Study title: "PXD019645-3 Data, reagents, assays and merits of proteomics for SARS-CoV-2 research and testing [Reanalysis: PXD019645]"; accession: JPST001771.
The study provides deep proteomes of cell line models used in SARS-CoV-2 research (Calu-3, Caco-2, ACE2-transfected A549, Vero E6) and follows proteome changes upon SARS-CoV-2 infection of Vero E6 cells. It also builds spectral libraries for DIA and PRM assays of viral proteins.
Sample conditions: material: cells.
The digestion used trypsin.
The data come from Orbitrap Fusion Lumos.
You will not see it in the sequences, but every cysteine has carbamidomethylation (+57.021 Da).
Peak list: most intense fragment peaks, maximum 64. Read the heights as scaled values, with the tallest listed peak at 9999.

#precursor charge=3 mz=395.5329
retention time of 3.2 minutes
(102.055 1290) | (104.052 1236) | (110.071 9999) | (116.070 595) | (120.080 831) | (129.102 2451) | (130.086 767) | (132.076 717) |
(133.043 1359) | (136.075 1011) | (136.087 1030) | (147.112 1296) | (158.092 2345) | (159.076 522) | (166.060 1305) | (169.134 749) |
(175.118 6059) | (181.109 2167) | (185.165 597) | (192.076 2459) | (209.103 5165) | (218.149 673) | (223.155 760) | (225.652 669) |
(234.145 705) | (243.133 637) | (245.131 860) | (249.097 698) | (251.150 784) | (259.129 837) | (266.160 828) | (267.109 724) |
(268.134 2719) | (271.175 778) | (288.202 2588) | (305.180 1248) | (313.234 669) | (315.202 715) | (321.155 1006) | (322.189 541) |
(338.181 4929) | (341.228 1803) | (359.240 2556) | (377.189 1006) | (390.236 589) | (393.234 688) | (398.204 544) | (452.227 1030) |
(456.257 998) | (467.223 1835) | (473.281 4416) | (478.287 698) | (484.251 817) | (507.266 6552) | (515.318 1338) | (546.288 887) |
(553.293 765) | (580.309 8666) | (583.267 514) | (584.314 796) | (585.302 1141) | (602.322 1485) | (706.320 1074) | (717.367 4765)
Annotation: 175.118: y1; 288.202: y2; 359.240: y3; 473.281: y4; 602.322: y5; 266.160: b2; 452.227: b4; 583.267: b5; 158.092: y1-NH3; 271.175: y2-NH3; 341.228: y3-H2O; 456.257: y4-NH3; 584.314: y5-H2O; 585.302: y5-NH3; 102.055: immonium E; 104.052: immonium M; 110.071: immonium H
Putative IDs:
1) HKGEMENALR, probability 0.99
Mods: none
Molecular formula: C48H81N17O16S
Mass error: +0.1 ppm
Share of listed intensity explained: 36%
Backbone bonds with an ion: 7 of 9
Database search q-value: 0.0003
Measured neutral mass: 1183.577 Da